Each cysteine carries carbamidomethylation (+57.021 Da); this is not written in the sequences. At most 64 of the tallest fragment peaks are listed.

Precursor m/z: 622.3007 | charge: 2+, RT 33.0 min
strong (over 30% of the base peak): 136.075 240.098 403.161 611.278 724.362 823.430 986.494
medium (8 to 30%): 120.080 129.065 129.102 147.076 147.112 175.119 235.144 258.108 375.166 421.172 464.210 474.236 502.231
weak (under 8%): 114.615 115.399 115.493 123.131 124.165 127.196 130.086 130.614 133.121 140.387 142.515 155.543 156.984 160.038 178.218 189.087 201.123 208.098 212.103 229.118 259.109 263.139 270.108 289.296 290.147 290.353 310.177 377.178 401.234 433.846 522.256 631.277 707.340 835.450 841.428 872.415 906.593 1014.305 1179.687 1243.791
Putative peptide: EQYVLFSSDR
Chance of being right: 99%
PTMs: none | Monoisotopic mass: 1242.5881 Da | Explained intensity: 72% | Bonds covered: 8 of 9 | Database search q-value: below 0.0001 | Protein match: Proprotein convertase, P (Fjoh_0798, A5FLU4) | Residues: 149-158 | Species: Flavobacterium johnsoniae | Precursor neutral mass: 1242.587 Da
Fragment matches: 120.080 Imm-F, 136.075 Imm-Y, 175.119 y1, 235.144 internal YV-CO, 240.098 b2-H2O, 258.108 b2, 263.139 internal YV, 290.147 y2, 377.178 y3, 403.161 b3-H2O, 421.172 b3, 464.210 y4, 502.231 b4-H2O, 611.278 y5, 707.340 y6-NH3, 724.362 y6, 823.430 y7, 986.494 y8

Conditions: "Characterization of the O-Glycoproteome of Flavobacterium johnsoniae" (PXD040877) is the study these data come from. The sample was prepared from Flavobacterium johnsoniae UW101. Conditions of this sample: strain: UW101; extract: SDS-PAGE gel bands, trypsin digest. Digest: trypsin. The instrument used was Orbitrap Fusion Lumos.